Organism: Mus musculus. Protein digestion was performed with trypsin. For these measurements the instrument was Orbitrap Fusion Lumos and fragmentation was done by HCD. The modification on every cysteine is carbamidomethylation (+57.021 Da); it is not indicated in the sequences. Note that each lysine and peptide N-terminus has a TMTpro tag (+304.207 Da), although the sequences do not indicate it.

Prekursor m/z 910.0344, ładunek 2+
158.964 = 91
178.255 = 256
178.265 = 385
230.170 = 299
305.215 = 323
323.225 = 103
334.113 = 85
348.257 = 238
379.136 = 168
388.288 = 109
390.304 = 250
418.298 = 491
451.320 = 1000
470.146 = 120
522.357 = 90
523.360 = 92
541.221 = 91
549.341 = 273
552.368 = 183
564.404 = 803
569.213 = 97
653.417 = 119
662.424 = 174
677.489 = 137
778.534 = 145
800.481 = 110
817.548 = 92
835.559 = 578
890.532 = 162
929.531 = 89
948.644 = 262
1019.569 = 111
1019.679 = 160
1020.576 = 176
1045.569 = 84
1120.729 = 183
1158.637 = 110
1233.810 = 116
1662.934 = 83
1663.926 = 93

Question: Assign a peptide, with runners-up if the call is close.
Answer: IMLLDEFTTK (confidence 99%)

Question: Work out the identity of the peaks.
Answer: 305.215 -> tag ion, 390.304 -> a1+, 418.298 -> b1+, 451.320 -> y1+, 549.341 -> b2+, 552.368 -> y2+, 653.417 -> y3+, 662.424 -> b3+, 800.481 -> y4+, 890.532 -> b5+, 929.531 -> y5+, 1019.569 -> b6+

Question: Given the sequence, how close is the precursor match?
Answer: The calculated m/z is 910.0302, so the error is +4.6 ppm.